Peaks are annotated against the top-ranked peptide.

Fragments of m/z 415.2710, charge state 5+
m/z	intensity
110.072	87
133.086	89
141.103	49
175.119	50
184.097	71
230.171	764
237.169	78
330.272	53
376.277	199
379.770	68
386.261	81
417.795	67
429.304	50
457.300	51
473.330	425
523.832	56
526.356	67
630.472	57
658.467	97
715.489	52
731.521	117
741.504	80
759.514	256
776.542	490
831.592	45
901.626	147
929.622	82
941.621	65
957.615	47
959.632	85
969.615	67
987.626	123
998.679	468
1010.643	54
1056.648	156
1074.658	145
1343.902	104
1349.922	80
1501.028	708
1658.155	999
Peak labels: cleaved tag = 230.171, y2++ = 237.169, y1+ = 376.277, y2+ = 473.330, int(PAK(+229.16)) = 526.356, a2+ = 630.472, b2+ = 658.467, a3+ = 731.521, b3-H2O+ = 741.504, b3+ = 759.514, y4+ = 901.626, a4+ = 959.632, b4-H2O+ = 969.615, b4+ = 987.626, y5+ = 998.679, b5-H2O+ = 1056.648, b5+ = 1074.658
Possible identities:
1. (+229.16)-K(+229.16)ATK(+100.02)SPAK(+229.16)PK(+229.16) 90%
Formula: C83[13C]16H170N18[15N]4O24
Calculated monoisotopic mass: 2071.3177 Da
Explained intensity: 49%
Bond coverage: 7 of 9
Organism: Homo sapiens
Order not fixed by the main ion series: K1-A2, A7-K8

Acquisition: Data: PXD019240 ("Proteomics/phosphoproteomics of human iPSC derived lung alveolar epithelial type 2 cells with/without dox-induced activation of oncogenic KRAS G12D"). Taxon: Homo sapiens. The enzyme used for digestion was trypsin. The experiment used Q Exactive HF-X as its mass spectrometer. Charge deconvolution was applied to those fragments whose charge was readable.